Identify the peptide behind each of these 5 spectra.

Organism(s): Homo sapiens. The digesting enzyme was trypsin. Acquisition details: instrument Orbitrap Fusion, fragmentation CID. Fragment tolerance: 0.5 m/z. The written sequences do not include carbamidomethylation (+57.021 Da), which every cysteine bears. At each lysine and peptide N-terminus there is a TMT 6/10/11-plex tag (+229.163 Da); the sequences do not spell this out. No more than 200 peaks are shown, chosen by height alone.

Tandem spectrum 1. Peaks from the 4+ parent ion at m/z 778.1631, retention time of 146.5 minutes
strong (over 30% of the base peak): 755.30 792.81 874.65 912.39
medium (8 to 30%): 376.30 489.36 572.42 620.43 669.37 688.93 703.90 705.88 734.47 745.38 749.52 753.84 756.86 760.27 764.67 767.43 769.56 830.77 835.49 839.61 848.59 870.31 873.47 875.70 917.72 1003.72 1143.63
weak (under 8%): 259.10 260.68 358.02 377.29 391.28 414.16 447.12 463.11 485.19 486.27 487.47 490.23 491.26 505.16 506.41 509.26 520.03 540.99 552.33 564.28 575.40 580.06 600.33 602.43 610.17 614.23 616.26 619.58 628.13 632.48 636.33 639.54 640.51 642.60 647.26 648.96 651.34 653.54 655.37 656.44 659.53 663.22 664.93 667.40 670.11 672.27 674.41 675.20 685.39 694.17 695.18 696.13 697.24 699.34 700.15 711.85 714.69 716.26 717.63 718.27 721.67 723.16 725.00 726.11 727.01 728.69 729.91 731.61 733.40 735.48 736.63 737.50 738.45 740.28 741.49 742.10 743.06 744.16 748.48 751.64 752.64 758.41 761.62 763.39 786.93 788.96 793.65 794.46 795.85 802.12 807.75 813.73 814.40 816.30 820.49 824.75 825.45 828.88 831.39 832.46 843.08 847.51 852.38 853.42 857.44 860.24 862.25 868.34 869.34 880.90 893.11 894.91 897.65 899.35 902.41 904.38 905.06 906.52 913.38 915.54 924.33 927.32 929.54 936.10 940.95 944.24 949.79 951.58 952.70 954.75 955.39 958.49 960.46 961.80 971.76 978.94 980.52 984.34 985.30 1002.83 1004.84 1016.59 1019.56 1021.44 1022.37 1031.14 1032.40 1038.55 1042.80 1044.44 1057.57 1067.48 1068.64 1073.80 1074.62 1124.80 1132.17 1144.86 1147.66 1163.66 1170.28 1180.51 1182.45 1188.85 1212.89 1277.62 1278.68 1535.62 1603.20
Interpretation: VMDVTEDEEEEIKQEINMLK, 0.90
Chemical formula: C125[13C]12H228N27[15N]3O46S2; Calculated mass: 3108.6179 Da; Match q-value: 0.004; Precursor neutral mass: 3108.623 Da
Matched peaks:
m/z 376.30: y1+
m/z 489.36: y2+
m/z 620.43: y3+
m/z 734.47: y4+
m/z 847.51: y5+
m/z 575.40: b3+
m/z 674.41: b4+
m/z 1019.56: b7+
m/z 1277.62: b9+
m/z 703.90: b10++
m/z 1535.62: b11+
m/z 1003.72: b13++
m/z 377.29: y1+ isotope
m/z 490.23: y2+ isotope
m/z 735.48: y4+ isotope
m/z 1278.68: b9+ isotope

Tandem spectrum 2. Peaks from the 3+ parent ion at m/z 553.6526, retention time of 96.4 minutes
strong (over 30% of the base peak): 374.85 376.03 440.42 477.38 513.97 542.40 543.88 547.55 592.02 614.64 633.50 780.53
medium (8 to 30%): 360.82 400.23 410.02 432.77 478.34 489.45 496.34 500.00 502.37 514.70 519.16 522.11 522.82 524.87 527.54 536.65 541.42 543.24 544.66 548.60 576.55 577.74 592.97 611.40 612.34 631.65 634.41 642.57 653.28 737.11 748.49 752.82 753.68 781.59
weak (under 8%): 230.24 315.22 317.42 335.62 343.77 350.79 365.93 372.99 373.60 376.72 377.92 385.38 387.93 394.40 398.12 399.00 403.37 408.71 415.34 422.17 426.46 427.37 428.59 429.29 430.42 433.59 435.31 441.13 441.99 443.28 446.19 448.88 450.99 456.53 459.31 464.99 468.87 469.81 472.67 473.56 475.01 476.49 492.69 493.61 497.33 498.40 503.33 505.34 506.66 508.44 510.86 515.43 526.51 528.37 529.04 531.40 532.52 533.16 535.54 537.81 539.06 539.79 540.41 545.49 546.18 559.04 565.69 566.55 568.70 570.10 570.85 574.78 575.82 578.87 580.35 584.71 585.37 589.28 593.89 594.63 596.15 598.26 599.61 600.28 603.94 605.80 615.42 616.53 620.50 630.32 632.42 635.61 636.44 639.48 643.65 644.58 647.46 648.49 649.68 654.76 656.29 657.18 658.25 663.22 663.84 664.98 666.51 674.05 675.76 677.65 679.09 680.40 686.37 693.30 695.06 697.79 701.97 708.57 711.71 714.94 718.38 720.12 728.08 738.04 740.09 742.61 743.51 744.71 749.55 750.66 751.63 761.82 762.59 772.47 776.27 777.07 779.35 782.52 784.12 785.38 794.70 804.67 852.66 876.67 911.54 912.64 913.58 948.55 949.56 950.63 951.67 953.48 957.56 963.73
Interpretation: GGVPAHMFGVTK, 0.99
Chemical formula: C70[13C]8H125N17[15N]2O18S; Calculated mass: 1657.9380 Da; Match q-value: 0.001; Precursor neutral mass: 1657.936 Da
Matched peaks:
m/z 477.38: y2+
m/z 576.55: y3+
m/z 633.50: y4+
m/z 780.53: y5+
m/z 911.54: y6+
m/z 524.87: y7++
m/z 443.28: b3+
m/z 540.41: b4+
m/z 611.40: b5+
m/z 748.49: b6+
m/z 374.85: b6++
m/z 440.42: b7++
m/z 513.97: b8++
m/z 542.40: b9++
m/z 592.02: b10++
m/z 642.57: b11++
m/z 478.34: y2+ isotope
m/z 612.34: b5+ isotope
m/z 634.41: y4+ isotope
m/z 749.55: b6+ isotope
m/z 781.59: y5+ isotope

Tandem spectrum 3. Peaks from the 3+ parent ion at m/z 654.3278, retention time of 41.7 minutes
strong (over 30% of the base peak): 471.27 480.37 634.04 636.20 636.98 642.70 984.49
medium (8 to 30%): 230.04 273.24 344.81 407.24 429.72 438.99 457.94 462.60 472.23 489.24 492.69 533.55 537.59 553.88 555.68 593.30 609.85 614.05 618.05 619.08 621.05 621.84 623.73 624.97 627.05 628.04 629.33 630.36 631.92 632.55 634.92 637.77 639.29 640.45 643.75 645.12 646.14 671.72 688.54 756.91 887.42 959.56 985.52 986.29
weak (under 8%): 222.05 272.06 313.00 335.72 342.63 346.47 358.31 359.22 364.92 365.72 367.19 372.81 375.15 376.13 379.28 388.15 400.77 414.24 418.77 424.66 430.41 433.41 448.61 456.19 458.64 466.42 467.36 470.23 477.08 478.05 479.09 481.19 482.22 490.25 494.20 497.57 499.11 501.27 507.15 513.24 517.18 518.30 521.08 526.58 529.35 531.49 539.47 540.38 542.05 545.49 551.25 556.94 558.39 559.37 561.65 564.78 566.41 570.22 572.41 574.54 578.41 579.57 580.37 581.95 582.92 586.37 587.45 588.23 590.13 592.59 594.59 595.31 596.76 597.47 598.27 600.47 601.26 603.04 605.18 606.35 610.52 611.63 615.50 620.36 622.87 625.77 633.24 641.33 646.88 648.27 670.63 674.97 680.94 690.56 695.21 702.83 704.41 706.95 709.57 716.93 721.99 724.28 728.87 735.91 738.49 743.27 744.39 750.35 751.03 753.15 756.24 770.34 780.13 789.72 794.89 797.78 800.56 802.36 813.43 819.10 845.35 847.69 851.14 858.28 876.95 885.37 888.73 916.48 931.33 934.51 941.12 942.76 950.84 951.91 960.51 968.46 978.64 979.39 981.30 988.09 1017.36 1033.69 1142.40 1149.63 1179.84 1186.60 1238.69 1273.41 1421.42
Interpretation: HPSHSTTPSGPGDEVAR, 0.99
Chemical formula: C79[13C]4H130N25[15N]O29; Calculated mass: 1959.9602 Da; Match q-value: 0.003; Precursor neutral mass: 1959.962 Da
Matched peaks:
m/z 743.27: y7+
m/z 887.42: y9+
m/z 984.49: y10+
m/z 492.69: y10++
m/z 1186.60: y12+
m/z 471.27: y14+++
m/z 367.19: b1+
m/z 551.25: b3+
m/z 688.54: b4+
m/z 344.81: b4++
m/z 438.99: b6++
m/z 489.24: b7++
m/z 537.59: b8++
m/z 609.85: b10++
m/z 407.24: b10+++
m/z 629.33: y6-NH3+
m/z 959.56: b7-H2O+
m/z 960.51: b7-H2O+ isotope
m/z 985.52: y10+ isotope

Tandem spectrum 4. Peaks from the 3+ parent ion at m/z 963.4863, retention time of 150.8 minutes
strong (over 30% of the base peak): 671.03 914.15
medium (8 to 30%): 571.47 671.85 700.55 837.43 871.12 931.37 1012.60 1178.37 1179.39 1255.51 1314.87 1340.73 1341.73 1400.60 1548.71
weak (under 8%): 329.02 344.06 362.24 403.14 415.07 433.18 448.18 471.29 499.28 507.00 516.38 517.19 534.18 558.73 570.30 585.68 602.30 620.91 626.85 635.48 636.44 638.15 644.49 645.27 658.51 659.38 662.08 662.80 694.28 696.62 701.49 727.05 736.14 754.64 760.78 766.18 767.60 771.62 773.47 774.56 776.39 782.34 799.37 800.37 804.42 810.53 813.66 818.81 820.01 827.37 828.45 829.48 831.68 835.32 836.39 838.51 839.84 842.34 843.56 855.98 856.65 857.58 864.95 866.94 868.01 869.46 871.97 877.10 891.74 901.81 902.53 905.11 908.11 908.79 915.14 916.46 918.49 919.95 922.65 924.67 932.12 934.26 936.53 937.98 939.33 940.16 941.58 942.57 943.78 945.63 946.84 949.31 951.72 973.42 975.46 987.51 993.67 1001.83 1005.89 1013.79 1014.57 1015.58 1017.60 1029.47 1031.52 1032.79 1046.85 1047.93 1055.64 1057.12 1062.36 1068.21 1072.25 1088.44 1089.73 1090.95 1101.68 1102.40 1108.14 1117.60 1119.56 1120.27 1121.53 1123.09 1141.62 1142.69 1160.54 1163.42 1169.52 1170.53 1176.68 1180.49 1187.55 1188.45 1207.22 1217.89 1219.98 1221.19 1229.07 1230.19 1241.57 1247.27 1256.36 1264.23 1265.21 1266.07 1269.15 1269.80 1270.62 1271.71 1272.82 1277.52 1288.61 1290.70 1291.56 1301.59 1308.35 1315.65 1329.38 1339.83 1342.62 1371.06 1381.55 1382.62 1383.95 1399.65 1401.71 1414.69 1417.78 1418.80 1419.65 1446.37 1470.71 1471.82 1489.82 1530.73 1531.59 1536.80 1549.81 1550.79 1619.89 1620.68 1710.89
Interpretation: ELADLGLAEQAPCICLEEITATEI, 0.90
Chemical formula: C121[13C]4H207N28[15N]O44S2; Calculated mass: 2887.4398 Da; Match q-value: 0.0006; Precursor neutral mass: 2887.437 Da
Matched peaks:
m/z 776.39: y7+
m/z 1548.71: y13+
m/z 828.45: b6+
m/z 941.58: b7+
m/z 1012.60: b8+
m/z 1141.62: b9+
m/z 571.47: b9++
m/z 1269.80: b10+
m/z 1340.73: b11+
m/z 671.03: b11++
m/z 855.98: b14++
m/z 1121.53: b18++
m/z 1178.37: b19++
m/z 1264.23: b21++
m/z 1314.87: b22++
m/z 1530.73: y13-H2O+
m/z 1255.51: b21-H2O++ or b21-NH3++
m/z 829.48: b6+ isotope
m/z 1013.79: b8+ isotope
m/z 1142.69: b9+ isotope
m/z 1270.62: b10+ isotope
m/z 1341.73: b11+ isotope
m/z 1531.59: y13-H2O+ isotope
m/z 1549.81: y13+ isotope

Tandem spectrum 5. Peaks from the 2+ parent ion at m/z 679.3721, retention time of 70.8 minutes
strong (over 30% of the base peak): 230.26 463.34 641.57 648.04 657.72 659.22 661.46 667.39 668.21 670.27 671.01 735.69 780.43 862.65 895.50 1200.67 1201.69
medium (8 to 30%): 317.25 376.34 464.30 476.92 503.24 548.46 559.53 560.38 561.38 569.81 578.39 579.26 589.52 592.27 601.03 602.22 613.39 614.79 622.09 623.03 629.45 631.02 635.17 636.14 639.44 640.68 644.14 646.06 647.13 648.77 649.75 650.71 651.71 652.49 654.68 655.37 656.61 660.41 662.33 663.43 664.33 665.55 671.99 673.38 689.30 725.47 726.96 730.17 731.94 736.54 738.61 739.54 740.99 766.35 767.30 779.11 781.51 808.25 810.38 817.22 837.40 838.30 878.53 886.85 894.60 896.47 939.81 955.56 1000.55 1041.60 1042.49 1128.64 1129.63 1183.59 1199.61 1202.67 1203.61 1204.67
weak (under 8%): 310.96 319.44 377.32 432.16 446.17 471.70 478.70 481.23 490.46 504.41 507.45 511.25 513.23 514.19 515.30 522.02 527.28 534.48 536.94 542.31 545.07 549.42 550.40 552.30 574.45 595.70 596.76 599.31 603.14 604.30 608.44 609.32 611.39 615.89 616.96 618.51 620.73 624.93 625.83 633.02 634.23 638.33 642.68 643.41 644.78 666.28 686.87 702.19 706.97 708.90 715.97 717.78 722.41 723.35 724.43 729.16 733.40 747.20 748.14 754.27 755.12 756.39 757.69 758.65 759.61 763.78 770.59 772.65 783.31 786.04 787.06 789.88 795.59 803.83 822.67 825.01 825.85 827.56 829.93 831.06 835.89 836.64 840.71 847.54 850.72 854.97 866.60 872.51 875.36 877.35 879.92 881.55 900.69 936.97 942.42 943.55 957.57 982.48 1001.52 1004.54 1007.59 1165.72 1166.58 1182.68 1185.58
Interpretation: SFNTSESK, 0.95
Chemical formula: C53[13C]8H98N12[15N]2O20; Calculated mass: 1356.7291 Da; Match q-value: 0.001; Precursor neutral mass: 1356.730 Da
Matched peaks:
m/z 376.34: y1+
m/z 463.34: y2+
m/z 592.27: y3+
m/z 780.43: y5+
m/z 894.60: y6+
m/z 1041.60: y7+
m/z 317.25: b1+
m/z 464.30: b2+
m/z 578.39: b3+
m/z 766.35: b5+
m/z 895.50: b6+
m/z 982.48: b7+
m/z 560.38: b3-H2O+
m/z 550.40: a3+
m/z 670.27: p-H2O++
m/z 377.32: y1+ isotope
m/z 767.30: b5+ isotope
m/z 781.51: y5+ isotope
m/z 896.47: b6+ isotope
m/z 1042.49: y7+ isotope